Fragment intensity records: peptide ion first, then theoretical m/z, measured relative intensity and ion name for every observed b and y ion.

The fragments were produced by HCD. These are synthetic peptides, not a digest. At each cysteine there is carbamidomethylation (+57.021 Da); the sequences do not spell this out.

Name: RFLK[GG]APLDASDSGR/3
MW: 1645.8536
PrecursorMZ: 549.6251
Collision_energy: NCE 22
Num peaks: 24
232.1404 1 y(2)
319.1725 11 y(3)
330.2030 10 b(4)^2
365.7216 30 b(5)^2
414.2480 23 b(6)^2
417.2609 16 b(3)
434.1994 11 y(4)
459.2198 85 y(9)^2
470.7900 88 b(7)^2
494.7383 7 y(10)^2
521.2314 39 y(5)
528.3035 38 b(8)^2
563.8220 35 b(9)^2
592.2686 44 y(6)
607.3380 8 b(10)^2
615.8073 3 y(11)^2
659.3987 11 b(4)
664.8515 7 b(11)^2
707.2955 100 y(7)
730.4359 62 b(5)
820.3795 18 y(8)
917.4323 43 y(9)
940.5727 3 b(7)
988.4694 5 y(10)

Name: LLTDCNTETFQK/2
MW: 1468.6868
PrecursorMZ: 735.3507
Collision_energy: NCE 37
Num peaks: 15
147.1128 36 y(1)
227.1754 100 b(2)
275.1714 37 y(2)
328.2231 8 b(3)
422.2398 61 y(3)
443.2500 3 b(4)
514.2293 3 y(8)^2
523.2875 78 y(4)
652.3301 37 y(5)
753.3777 36 y(6)
867.4207 32 y(7)
1027.4513 32 y(8)
1142.4783 32 y(9)
1243.5260 42 y(10)
1356.6100 4 y(11)

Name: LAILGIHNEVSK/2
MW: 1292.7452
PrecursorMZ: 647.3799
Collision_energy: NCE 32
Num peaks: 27
147.1128 18 y(1)
185.1284 83 b(2)
234.1448 35 y(2)
298.2125 85 b(3)
333.2133 9 y(3)
357.1825 7 y(6)^2
411.2966 5 b(4)
413.7245 4 y(7)^2
442.2352 24 y(8)^2
462.2558 6 y(4)
468.3181 17 b(5)
498.7773 66 y(9)^2
555.3193 51 y(10)^2
576.2988 26 y(5)
581.4021 3 b(6)
590.8379 27 y(11)^2
713.3577 55 y(6)
718.4610 4 b(7)
826.4418 16 y(7)
832.5040 2 b(8)
883.4632 100 y(8)
961.5466 8 b(9)
996.5472 58 y(9)
1060.6150 12 b(10)
1109.6313 15 y(10)
1147.6470 3 b(11)
1180.6685 3 y(11)

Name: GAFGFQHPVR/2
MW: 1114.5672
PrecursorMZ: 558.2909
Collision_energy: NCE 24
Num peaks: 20
129.0659 3 b(2)
175.1190 11 y(1)
274.1874 1 y(2)
276.1343 7 b(3)
333.1557 13 b(4)
371.2401 61 y(3)
392.2166 8 y(6)^2
420.7274 33 y(7)^2
480.2242 9 b(5)
494.2616 100 y(8)^2
508.2990 40 y(4)
529.7802 12 y(9)^2
608.2827 7 b(6)
636.3576 33 y(5)
745.3416 33 b(7)
783.4260 18 y(6)
840.4475 41 y(7)
842.3944 1 b(8)
941.4628 10 b(9)
987.5159 10 y(8)

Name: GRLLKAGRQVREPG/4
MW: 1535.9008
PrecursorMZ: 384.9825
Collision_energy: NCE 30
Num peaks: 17
173.0921 31 y(2)
214.1299 15 b(2)
302.1347 2 y(3)
320.2187 3 b(6)^2
327.2139 24 b(3)
366.5440 2 y(10)^3
412.5984 2 b(11)^3
440.2980 22 b(4)
449.7463 17 y(8)^2
455.6126 2 b(12)^3
458.2358 2 y(4)
485.2649 100 y(9)^2
549.3123 29 y(10)^2
557.3042 2 y(5)
568.3929 3 b(5)
605.8544 1 y(11)^2
685.3628 2 y(6)

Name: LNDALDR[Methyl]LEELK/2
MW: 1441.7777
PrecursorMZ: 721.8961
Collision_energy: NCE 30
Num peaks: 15
147.1128 59 y(1)
228.1343 10 b(2)
260.1969 73 y(2)
343.1612 20 b(3)
414.1983 7 b(4)
550.8192 33 y(9)^2
592.3013 20 b(10)^2
608.3326 24 y(10)^2
665.3541 43 y(11)^2
801.4828 11 y(6)
1029.5939 11 y(8)
1054.5527 29 b(9)
1183.5953 100 b(10)
1215.6580 19 y(10)
1296.6794 37 b(11)

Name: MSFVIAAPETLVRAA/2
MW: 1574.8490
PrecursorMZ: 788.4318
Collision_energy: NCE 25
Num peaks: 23
161.0921 2 y(2)
219.0798 3 b(2)
317.1932 7 y(3)
366.1482 24 b(3)
416.2616 3 y(4)
428.7480 1 y(8)^2
465.2166 35 b(4)
529.3456 1 y(5)
556.3271 2 y(11)^2
578.3007 14 b(5)
630.3933 3 y(6)
649.3378 15 b(6)
708.3894 2 b(13)^2
720.3749 16 b(7)
743.9080 3 b(14)^2
759.4359 1 y(7)
856.4887 100 y(8)
927.5258 53 y(9)
998.5629 65 y(10)
1111.6470 38 y(11)
1210.7155 7 y(12)
1259.6704 1 b(12)
1357.7838 1 y(13)